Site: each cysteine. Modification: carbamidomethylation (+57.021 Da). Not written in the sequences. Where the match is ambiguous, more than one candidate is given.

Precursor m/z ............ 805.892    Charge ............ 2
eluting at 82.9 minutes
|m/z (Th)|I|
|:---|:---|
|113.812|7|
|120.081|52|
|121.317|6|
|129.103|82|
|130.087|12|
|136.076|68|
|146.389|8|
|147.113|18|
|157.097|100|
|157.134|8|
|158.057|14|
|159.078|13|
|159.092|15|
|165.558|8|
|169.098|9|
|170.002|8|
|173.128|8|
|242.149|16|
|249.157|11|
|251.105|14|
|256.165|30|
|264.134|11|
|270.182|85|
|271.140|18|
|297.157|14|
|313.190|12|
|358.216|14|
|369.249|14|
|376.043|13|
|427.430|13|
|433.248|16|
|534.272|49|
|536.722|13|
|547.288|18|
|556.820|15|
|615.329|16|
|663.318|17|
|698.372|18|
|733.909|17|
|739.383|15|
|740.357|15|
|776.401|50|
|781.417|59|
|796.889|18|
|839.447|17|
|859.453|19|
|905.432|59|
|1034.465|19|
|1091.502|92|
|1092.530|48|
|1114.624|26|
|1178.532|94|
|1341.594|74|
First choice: (carb)-IIYSGEELECNLK [99%]
Mods: carbamylation on the N-terminus | Theoretical neutral mass: 1609.7658 Da | Matched intensity: 58% | Cleavages seen: 10 of 12 | Source protein: Fibronectin type III domain-containing protein 3B (FNDC3B, Q53EP0) | Protein positions: 331-343 | Species: Homo sapiens | Observed mass: 1609.769 Da | Order taken from the database: C10-L12
Peak labels: 129.10 (a1), 130.09 (y1-NH3), 136.08 (Y immonium), 147.11 (y1), 157.10 (b1), 251.11 (internal YS), 270.18 (b2), 433.25 (b3), 534.27 (y4), 663.32 (y5), 776.40 (y6), 796.89 (parent-H2O 2+), 905.43 (y7), 1034.47 (y8), 1091.50 (y9), 1178.53 (y10), 1341.59 (y11)

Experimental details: The sample was sourced from Homo sapiens. Sample conditions: strain: U2OS; treatment: hydroxyurea; time: 2 h; extract: His10-SUMO-2 conjugate purification (denaturing). Digestion: trypsin. Fragmented by HCD.